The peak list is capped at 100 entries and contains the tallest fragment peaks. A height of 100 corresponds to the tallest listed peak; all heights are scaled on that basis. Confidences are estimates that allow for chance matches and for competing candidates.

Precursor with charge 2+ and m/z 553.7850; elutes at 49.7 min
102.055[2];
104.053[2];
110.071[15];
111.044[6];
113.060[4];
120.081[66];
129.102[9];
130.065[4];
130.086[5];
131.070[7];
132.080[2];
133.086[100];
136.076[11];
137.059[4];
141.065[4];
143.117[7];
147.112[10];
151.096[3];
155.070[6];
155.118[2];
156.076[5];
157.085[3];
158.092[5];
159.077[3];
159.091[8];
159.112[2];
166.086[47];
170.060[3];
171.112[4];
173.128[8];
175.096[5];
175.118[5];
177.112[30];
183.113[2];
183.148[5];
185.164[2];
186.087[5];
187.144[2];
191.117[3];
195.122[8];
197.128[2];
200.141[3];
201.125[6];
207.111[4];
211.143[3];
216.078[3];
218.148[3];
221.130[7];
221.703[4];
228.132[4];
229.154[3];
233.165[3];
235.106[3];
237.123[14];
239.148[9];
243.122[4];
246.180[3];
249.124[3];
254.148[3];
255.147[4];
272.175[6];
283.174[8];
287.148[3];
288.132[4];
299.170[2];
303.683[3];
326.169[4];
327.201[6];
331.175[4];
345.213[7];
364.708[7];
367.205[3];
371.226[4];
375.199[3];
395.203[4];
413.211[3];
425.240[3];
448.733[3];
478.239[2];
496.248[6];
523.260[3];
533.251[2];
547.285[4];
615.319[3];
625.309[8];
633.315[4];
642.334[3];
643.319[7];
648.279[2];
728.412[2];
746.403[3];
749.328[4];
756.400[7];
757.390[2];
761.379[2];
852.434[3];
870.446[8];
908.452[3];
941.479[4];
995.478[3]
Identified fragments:
m/z 120.081: F immonium
m/z 166.086: y1
m/z 110.071: H immonium
m/z 237.123: y2
m/z 625.309: b6-H2O
m/z 870.446: b8
m/z 756.400: b7
m/z 643.319: b6
m/z 496.248: b5
m/z 395.203: b4
m/z 941.479: b9
m/z 852.434: b8-H2O
m/z 367.205: a4
m/z 375.199: internal-FLN
m/z 728.412: a7
m/z 299.170: internal-LNA
m/z 478.239: b5-H2O
Sequence: GSLHTFLNAF
Est. probability: 0.99
PTMs: none | Formula: C52H75N13O14 | Mass error: -0.2 ppm | Intensity explained: 30% | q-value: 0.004 | Peptide ends: one end was not made by the enzyme | Residues whose order the peaks leave open: G1-H4

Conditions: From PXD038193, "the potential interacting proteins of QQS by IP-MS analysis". Source species: Arabidopsis thaliana. Sample conditions: material: anthers; time: flower stage 12-15; genotype: QQS overexpression (35S:QQS-Flag); extract: anti-FLAG immunoprecipitation. Enzymatic digestion was performed using trypsin. Recorded with HCD fragmentation (instrument: LTQ).